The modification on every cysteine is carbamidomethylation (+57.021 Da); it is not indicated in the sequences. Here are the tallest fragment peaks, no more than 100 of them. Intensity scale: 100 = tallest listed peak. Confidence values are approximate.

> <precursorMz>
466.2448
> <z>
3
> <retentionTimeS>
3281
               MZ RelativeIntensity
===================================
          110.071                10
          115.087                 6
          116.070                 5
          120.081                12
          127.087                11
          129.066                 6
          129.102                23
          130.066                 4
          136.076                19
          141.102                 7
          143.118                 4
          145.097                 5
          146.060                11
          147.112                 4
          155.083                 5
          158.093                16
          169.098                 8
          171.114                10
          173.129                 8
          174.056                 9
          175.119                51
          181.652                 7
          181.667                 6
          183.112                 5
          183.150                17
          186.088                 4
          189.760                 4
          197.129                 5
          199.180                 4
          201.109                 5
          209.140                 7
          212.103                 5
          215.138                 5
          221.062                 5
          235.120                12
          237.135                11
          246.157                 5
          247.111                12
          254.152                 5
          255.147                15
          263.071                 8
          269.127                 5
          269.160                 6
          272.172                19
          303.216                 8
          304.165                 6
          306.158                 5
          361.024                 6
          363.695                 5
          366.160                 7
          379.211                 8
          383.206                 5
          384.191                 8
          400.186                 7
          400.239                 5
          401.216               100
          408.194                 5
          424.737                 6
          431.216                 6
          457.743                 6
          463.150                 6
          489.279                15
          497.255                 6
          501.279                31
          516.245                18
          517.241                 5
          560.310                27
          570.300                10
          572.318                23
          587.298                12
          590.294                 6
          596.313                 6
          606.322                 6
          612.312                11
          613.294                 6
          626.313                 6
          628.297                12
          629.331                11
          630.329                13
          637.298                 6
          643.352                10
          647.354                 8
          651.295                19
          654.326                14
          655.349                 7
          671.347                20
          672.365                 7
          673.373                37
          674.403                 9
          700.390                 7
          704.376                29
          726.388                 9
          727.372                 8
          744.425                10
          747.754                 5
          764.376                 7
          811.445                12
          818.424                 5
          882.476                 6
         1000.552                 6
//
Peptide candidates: {"NALRDTPLDPER": "99%"}
Formula: C58H97N19O21 | Error: +1.4 ppm | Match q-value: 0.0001 | Protein: Citrate lyase subunit beta-like protein (citE, P9WPE1) | Protein positions: 49-60 | Protein's organism: Mycobacterium tuberculosis
Interpreted peaks: 158.093 is a_2 | 175.119 is y_1 | 186.088 is b_2 | 201.109 is y_3^2+ | 304.165 is y_2 | 306.158 is y_5-H2O^2+ | 363.695 is y_6^2+ | 383.206 is y_3-H2O | 384.191 is y_3-NH3 | 401.216 is y_3 | 516.245 is y_4 | 570.300 is b_5 | 606.322 is y_10^2+ | 629.331 is y_5 | 643.352 is a_6 | 654.326 is b_6-NH3 | 671.347 is b_6 | 726.388 is y_6
Likely interfering peptide: MPHVYVTATQPR [z=3] - 272.172 is y_2 | 366.160 is b_3 | 501.279 is y_4 | 572.318 is y_5 | 628.297 is b_5

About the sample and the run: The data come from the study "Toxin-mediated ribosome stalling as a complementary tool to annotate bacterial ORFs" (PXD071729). This one is from Mycobacterium tuberculosis H37Rv. Peptides were produced with trypsin as the protease. Data acquired on Orbitrap Eclipse.